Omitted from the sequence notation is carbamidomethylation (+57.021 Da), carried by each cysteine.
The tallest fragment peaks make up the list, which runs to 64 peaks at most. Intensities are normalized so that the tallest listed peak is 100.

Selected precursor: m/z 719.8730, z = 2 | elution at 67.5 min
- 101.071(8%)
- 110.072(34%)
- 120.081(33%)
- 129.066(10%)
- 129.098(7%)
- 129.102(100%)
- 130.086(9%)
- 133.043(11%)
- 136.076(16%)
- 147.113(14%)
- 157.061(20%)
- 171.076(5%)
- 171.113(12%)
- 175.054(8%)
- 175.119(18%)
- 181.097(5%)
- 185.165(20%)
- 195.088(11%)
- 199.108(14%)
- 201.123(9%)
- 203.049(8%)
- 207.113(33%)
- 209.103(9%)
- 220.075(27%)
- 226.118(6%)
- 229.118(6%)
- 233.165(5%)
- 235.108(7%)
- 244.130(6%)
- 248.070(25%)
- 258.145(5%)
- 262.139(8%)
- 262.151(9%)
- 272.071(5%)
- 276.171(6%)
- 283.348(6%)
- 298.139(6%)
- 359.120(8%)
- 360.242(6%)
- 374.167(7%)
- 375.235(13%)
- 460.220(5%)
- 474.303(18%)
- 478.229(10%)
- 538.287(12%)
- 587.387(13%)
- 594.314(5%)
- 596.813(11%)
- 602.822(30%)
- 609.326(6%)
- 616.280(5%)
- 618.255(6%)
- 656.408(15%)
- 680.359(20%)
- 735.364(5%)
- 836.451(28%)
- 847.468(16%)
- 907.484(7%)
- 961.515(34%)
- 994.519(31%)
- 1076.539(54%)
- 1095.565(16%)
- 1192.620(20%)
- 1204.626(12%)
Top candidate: SFKDNEMLVLSR
Posterior probability: 99%
Chemical formula: C62H103N17O20S
Precursor mass error: +2.0 ppm
Observed mass: 1437.731 Da
Order taken from the database: S1-F2, E6-M7
Fragment ions:
- 101.071(8%) (?)
- 110.072(34%) (?)
- 120.081(33%) (immonium F)
- 129.066(10%) (?)
- 129.098(7%) (?)
- 129.102(100%) (?)
- 130.086(9%) (?)
- 133.043(11%) (?)
- 136.076(16%) (?)
- 147.113(14%) (?)
- 157.061(20%) (?)
- 171.076(5%) (?)
- 171.113(12%) (?)
- 175.054(8%) (?)
- 175.119(18%) (y1)
- 181.097(5%) (?)
- 185.165(20%) (?)
- 195.088(11%) (?)
- 199.108(14%) (?)
- 201.123(9%) (?)
- 203.049(8%) (?)
- 207.113(33%) (a2)
- 209.103(9%) (?)
- 220.075(27%) (?)
- 226.118(6%) (?)
- 229.118(6%) (?)
- 233.165(5%) (?)
- 235.108(7%) (b2)
- 244.130(6%) (?)
- 248.070(25%) (?)
- 258.145(5%) (?)
- 262.139(8%) (?)
- 262.151(9%) (y2)
- 272.071(5%) (?)
- 276.171(6%) (?)
- 283.348(6%) (?)
- 298.139(6%) (?)
- 359.120(8%) (int(DNE))
- 360.242(6%) (?)
- 374.167(7%) (?)
- 375.235(13%) (y3)
- 460.220(5%) (b4-H2O)
- 474.303(18%) (y4)
- 478.229(10%) (b4)
- 538.287(12%) (?)
- 587.387(13%) (y5)
- 594.314(5%) (y10-NH3++)
- 596.813(11%) (?)
- 602.822(30%) (y10++)
- 609.326(6%) (?)
- 616.280(5%) (?)
- 618.255(6%) (?)
- 656.408(15%) (?)
- 680.359(20%) (?)
- 735.364(5%) (?)
- 836.451(28%) (?)
- 847.468(16%) (y7)
- 907.484(7%) (?)
- 961.515(34%) (y8)
- 994.519(31%) (?)
- 1076.539(54%) (y9)
- 1095.565(16%) (?)
- 1192.620(20%) (?)
- 1204.626(12%) (y10)

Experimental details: The material is from Dicentrarchus labrax. The digest was prepared with trypsin. What were the spectra measured on? Q Exactive.